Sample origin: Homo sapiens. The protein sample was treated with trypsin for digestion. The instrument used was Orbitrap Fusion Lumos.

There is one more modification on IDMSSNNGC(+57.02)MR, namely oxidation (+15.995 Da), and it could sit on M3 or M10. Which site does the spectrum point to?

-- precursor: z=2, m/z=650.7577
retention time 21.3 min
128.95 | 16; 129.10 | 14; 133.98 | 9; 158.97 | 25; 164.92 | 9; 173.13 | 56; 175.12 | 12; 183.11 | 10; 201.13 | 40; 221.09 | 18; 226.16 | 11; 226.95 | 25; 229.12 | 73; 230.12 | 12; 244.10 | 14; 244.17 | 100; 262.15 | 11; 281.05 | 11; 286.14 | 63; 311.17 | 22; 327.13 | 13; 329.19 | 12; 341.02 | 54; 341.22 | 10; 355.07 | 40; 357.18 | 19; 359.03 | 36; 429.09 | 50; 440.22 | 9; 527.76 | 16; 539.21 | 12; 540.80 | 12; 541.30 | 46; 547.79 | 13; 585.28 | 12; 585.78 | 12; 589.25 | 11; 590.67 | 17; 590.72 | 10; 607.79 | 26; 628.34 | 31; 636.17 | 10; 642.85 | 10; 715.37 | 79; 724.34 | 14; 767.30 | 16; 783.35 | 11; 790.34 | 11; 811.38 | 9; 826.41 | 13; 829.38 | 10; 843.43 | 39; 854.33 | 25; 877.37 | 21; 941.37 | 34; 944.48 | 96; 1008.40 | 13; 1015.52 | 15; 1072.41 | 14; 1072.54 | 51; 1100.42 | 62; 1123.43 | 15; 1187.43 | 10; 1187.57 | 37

It is on M10, making the peptide IDMSSNNGC(+57.02)M(+15.99)R. Compatible with y6 at 767.30, y7 at 854.33 and y8 at 941.37: M10. Not compatible: M3.

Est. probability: 99%
Peak identities: 175.12 is y1 +R, 539.21 is y4 +GC(+57.02)M(+15.99), 327.13 is y5²⁺ +N, 767.30 is y6 +N, 854.33 is y7 +S, 941.37 is y8 +S, 1072.41 is y9 +M, 1187.43 is y10 +D, 229.12 is b2 +ID, 589.25 is y5-CH4SO, 790.34 is y7-CH4SO, 877.37 is y8-CH4SO, 1123.43 is y10-CH4SO, 201.13 is a2
Likely interfering peptide: IDGATQSSPAEPK, 2+, precursor 650.82. Ions: 244.17 is y2, 286.14 is b3, 357.18 is b4, 541.30 is y5, 628.34 is y6, 715.37 is y7, 843.43 is y8, 944.48 is y9, 1015.52 is y10, 1072.54 is y11, 1187.57 is y12